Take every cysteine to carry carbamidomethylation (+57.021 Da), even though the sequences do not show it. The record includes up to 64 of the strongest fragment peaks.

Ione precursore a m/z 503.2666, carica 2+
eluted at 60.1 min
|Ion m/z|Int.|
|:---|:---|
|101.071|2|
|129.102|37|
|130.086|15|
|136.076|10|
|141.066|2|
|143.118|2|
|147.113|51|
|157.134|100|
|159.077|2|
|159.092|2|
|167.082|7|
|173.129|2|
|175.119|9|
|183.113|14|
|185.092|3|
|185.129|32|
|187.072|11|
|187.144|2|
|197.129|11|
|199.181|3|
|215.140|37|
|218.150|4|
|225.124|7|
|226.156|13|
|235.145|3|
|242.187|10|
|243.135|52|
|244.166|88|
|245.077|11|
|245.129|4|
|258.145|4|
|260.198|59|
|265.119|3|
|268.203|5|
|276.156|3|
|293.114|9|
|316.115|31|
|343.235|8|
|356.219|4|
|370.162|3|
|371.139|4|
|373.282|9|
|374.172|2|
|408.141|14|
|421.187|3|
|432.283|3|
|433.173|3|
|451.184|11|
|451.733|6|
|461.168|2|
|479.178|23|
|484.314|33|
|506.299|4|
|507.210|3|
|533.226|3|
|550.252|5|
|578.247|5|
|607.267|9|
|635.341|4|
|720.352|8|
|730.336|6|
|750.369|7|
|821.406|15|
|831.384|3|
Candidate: ALADEYVPK
Match confidence: firm, 99%
Could also be: -
Modifications: none; Calculated monoisotopic mass: 1004.5179 Da; Error: +0.8 ppm; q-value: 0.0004; Protein: Cobalt chelatase (CbiK) (cbiK, D5REW9); Protein positions: 136-144; Protein's organism: Fusobacterium nucleatum; Observed mass: 1004.519 Da
Peak labels:
* 147.113 = y1
* 244.166 = y2
* 343.235 = y3
* 506.299 = y4
* 635.341 = y5
* 750.369 = y6
* 821.406 = y7
* 185.129 = b2
* 129.102 = y1-H2O
* 130.086 = y1-NH3
* 226.156 = y2-H2O
* 157.134 = a2
* 316.115 = internal ADE
* 408.141 = internal DEY
* 479.178 = internal ADEY
* 507.210 = internal DEYV
* 136.076 = imm Y

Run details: The material is from Fusobacterium nucleatum subsp. nucleatum ATCC 23726. The sample: strain: ATCC 23726; material: cells; genome: NZ_CP028109.1. The protein sample was treated with trypsin for digestion. Spectra from Orbitrap Fusion, fragmentation method HCD.